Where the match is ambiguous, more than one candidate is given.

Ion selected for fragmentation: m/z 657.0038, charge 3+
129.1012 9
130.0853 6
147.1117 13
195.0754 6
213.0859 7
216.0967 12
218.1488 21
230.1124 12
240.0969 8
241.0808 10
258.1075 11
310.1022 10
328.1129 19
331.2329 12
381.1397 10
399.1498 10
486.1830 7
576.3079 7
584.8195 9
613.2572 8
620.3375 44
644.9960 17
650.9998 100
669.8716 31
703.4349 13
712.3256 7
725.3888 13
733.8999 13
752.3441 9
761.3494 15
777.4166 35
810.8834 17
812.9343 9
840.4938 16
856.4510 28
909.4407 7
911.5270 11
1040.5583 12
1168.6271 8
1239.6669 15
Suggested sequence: QESASQVAQEAHTTAVIAK
Reliability: secure
Alternatives: -
Modifications: none | Formula: C82H137N25O31 | Mass error: -0.8 ppm | Explained intensity: 88% | Backbone bonds with an ion: 13 of 18 | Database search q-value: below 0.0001 | Measured neutral mass: 1967.990 Da | Specificity: one end was not made by the enzyme | Residues the ladder does not order: Q1-E2, Q9-E10, T13-V16
What each peak is: 129.1012 (y(1)-H2O), 130.0853 (y(1)-NH3), 147.1117 (y(1)), 216.0967 (internal SQ), 218.1488 (y(2)), 230.1124 (a(2)), 240.0969 (b(2)-H2O), 241.0808 (b(2)-NH3), 258.1075 (b(2)), 328.1129 (b(3)-NH3), 331.2329 (y(3)), 399.1498 (b(4)-NH3), 486.1830 (b(5)-NH3), 576.3079 (y(11)-NH3 2+), 584.8195 (y(11) 2+), 613.2572 (b(6)-H2O), 620.3375 (y(12) 2+), 650.9998 (precursor-H2O 3+), 669.8716 (y(13) 2+), 703.4349 (y(7)), 712.3256 (b(7)-H2O), 725.3888 (y(14)-NH3 2+), 733.8999 (y(14) 2+), 761.3494 (b(15)-H2O 2+), 777.4166 (y(15) 2+), 810.8834 (b(16)-H2O 2+), 812.9343 (y(16) 2+), 840.4938 (y(8)), 856.4510 (y(17) 2+), 911.5270 (y(9)), 1168.6271 (y(11)), 1239.6669 (y(12))

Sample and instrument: The study's record names Yarrowia lipolytica and Rhodotorula toruloides. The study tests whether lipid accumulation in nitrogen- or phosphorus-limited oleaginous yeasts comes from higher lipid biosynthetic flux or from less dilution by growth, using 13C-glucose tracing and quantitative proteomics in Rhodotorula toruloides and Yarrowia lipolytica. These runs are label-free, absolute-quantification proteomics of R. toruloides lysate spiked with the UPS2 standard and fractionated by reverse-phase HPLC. Recorded for this sample: strain: IFO0880; material: cells; method: label-free data-dependent acquisition, Orbitrap Fusion Lumos. Proteolysis: trypsin. Peptides were fragmented with HCD.